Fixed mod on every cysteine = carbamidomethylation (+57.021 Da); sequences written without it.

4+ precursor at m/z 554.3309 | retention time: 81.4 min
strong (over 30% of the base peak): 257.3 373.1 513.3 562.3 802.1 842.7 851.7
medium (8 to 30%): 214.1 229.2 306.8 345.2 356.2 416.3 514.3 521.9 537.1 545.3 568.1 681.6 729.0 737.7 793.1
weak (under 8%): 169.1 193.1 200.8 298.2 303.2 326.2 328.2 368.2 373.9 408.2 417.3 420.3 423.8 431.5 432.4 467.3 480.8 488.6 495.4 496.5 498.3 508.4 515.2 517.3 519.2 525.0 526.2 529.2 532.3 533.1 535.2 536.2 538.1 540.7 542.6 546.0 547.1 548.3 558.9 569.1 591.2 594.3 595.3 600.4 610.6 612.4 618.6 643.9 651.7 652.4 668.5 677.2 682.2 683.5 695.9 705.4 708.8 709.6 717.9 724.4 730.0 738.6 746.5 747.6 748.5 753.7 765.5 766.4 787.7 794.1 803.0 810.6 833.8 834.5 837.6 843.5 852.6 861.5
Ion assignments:
  257.3 b5^2 or y5^2
  306.8 b6^2 or y6^2
  345.2 y3
  416.3 y4
  417.3 y4 iso1
  513.3 y5 or b5
  668.5 y12^2
  729.0 b14-H2O^2
  793.1 b15-H2O^2 or y15-H2O^2
  802.1 y15^2 or b15^2
  851.7 y16^2 or b16^2
  861.5 b9-H2O
Rank 1: EGGIRVPGIVRWPGKVPAGRL - 99%
Modifications: none
Calculated monoisotopic mass: 2213.2909 Da
Cleavages seen: 3 of 20
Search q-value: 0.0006
From protein: Arylsulfatase F (ARSF, P54793)
Protein's organism: Homo sapiens

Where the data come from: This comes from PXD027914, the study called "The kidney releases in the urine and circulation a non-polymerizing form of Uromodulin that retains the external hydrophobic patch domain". organism=Homo sapiens. Protein digestion was performed with chymotrypsin. Fragmentation | CID. Low-resolution MS/MS; allow 0.5 m/z on fragment masses.